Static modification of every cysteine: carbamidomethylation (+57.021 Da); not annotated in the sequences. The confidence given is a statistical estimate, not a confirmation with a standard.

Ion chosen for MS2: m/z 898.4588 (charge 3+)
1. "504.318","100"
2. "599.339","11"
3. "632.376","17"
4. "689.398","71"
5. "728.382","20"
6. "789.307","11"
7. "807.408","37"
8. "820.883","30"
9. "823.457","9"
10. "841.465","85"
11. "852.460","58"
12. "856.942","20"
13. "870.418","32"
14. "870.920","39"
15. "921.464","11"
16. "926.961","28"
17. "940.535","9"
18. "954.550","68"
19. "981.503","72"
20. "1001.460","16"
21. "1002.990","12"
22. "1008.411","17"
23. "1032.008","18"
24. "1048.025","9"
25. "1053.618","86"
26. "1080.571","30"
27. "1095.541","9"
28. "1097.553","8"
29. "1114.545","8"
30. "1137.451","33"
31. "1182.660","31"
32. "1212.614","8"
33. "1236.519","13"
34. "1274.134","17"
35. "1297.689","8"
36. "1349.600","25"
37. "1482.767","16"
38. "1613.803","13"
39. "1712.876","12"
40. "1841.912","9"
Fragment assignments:
504.318: y4
632.376: y5 +Q
689.398: y6 +G
852.460: y7 +Y
981.503: y8 +E
1080.571: y9 +V
820.883: y14^2
870.418: y15^2 +V
926.961: y16^2 +L
1048.025: y18^2 +EI
1097.553: y19^2 +V
599.339: b6
728.382: b7 +E
841.465: b8 +I
954.550: b9 +L
1053.618: b10 +V
1182.660: b11 +E
1297.689: b12 +D
1482.767: b14 +GQ
1613.803: b15 +M
1712.876: b16 +V
1841.912: b17 +E
823.457: b8-H2O
870.920: y15^2 M+1
Candidate: ISGEIVEILVEDGQMVEYGQPLFK 0.99
Modifications: none | Calculated mass: 2692.3670 Da | Mass error: -4.6 ppm | Cleavage: one end was not made by the enzyme | Residues whose order the peaks leave open: I1-I5, G13-Q14, P21-K24

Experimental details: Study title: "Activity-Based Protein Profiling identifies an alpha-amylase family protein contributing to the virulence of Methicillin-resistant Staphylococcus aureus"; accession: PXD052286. This sample is of Staphylococcus aureus origin. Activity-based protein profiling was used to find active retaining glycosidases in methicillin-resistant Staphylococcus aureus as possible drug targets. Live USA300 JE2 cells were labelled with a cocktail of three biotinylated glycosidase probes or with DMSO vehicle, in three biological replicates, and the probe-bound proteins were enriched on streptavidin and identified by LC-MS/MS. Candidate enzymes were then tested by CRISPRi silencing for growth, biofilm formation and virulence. The sample: strain: USA300 JE2; material: cells; medium: tryptic soy agar with 100 mM MgCl2; time: 24 h growth; extract: streptavidin enrichment of probe-labelled proteins. The digestion used trypsin. Setup: LTQ Orbitrap, CID.